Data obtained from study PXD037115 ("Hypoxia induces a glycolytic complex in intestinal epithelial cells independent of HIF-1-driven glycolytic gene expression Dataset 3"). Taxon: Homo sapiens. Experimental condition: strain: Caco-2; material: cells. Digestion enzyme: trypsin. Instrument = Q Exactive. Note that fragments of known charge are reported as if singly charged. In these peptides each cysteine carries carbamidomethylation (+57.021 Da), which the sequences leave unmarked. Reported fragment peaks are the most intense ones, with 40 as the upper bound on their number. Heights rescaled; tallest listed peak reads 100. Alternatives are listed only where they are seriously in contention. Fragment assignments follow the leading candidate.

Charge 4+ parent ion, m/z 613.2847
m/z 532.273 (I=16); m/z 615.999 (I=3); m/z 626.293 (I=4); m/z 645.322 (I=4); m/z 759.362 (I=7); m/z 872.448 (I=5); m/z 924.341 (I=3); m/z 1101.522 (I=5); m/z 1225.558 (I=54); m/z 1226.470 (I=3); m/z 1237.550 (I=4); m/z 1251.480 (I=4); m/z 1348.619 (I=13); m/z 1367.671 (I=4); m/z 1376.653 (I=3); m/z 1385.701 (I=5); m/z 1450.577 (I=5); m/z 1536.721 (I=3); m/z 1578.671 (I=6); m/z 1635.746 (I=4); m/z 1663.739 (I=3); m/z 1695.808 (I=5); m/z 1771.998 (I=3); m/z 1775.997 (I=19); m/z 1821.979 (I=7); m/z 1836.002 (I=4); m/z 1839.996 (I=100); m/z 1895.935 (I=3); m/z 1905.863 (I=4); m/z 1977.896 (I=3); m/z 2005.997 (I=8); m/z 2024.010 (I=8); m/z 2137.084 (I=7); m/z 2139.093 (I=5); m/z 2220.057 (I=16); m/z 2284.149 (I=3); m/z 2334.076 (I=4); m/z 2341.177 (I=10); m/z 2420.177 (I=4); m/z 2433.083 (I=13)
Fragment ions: -
Call: no peptide assigned
Observed mass: 2449.110 Da